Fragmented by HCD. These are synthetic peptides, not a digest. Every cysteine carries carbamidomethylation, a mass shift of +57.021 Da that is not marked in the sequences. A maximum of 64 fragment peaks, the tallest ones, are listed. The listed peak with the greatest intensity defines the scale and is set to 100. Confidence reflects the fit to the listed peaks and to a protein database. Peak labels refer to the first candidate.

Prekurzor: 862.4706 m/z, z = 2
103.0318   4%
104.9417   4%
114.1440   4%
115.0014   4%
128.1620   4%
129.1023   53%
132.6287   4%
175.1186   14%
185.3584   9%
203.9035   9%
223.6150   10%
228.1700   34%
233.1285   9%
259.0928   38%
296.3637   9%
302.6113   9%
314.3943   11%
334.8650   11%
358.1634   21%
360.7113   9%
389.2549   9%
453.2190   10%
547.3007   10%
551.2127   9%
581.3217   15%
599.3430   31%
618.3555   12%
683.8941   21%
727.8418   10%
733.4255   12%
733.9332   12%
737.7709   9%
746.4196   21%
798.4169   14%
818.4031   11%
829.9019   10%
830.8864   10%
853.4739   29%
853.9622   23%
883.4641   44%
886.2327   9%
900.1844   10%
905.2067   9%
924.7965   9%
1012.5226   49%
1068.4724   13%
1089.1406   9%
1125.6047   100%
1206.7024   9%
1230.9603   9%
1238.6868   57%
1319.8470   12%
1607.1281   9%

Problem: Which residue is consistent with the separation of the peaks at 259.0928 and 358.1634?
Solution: Here the gap is 99.0706, a match for valine (V) with its residue mass of 99.0684.

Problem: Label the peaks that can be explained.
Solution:
m/z 175.1186: y1 +R
m/z 389.2549: y3 +TL
m/z 618.3555: y5 +TQ
m/z 746.4196: y6 +Q
m/z 883.4641: y7 +H
m/z 1012.5226: y8 +E
m/z 1125.6047: y9 +I
m/z 1238.6868: y10 +I
m/z 683.8941: y11++ +K
m/z 733.4255: y12++ +V
m/z 259.0928: b2 +EE
m/z 358.1634: b3 +V
m/z 599.3430: b5 +KI
m/z 581.3217: b5-H2O
m/z 853.4739: parent-H2O++
m/z 853.9622: parent-NH3++
m/z 228.1700: internal VK
m/z 733.9332: y12++ isotope

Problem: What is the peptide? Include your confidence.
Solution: EEVKIIEHQTQTLR (confident)

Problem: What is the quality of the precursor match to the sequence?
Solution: Error in ppm: +0.1 (calculated m/z 862.4705).